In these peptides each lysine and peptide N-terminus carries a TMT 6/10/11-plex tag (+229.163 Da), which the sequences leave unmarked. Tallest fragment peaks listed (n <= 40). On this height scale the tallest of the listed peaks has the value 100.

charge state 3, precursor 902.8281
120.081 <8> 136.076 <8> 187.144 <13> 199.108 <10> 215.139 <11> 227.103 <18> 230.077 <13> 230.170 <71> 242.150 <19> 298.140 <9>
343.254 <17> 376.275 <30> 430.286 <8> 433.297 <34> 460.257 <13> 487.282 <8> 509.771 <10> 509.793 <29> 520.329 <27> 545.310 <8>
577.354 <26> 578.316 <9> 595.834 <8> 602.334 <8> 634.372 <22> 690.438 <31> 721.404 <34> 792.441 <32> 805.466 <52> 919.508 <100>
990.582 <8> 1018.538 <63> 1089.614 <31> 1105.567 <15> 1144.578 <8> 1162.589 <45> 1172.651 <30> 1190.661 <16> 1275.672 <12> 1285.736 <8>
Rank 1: ISFIDNVATLQLGSPEASNSGK 0.99
Modified residues: only the fixed ones
Molecular formula: C113[13C]8H198N28[15N]2O39
Calculated mass: 2705.4642 Da
Error: -0.6 ppm
Share of listed intensity explained: 89%
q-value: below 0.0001
Protein: Titin (TTN, A0A5F5PKC5)
Residues: 6459-6480
Marked peaks: 919.508 = b6, 230.170 = intact tag, 1018.538 = y8, 805.466 = b5, 1162.589 = y10, 721.404 = y5, 433.297 = y2, 792.441 = y6, 690.438 = b4, 1089.614 = b8, 1172.651 = b9-H2O, 376.275 = y1, 520.329 = y3, 577.354 = b3, 634.372 = y4, 242.150 = internal-LQ, 227.103 = internal-PE, 343.254 = b1, 1190.661 = b9, 1105.567 = y9, 187.144 = internal-TL-CO, 230.077 = internal-DN, 1275.672 = y11, 215.139 = internal-TL, 509.771 = y8++, 199.108 = internal-PE-CO, 298.140 = internal-PEA, 1144.578 = y10-H2O, 1285.736 = b10-H2O, 120.081 = F immonium, 430.286 = b2

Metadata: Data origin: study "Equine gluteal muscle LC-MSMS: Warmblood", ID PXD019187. Material from Equus caballus was analysed. Sample conditions: strain: Warmblood; material: gluteus medius muscle; mixed groups: myofibrillar myopathy and control horses in one TMT10 set; extract: RIPA buffer protein extract, tryptic peptides. The digesting enzyme was trypsin. What were the spectra measured on? Q Exactive HF.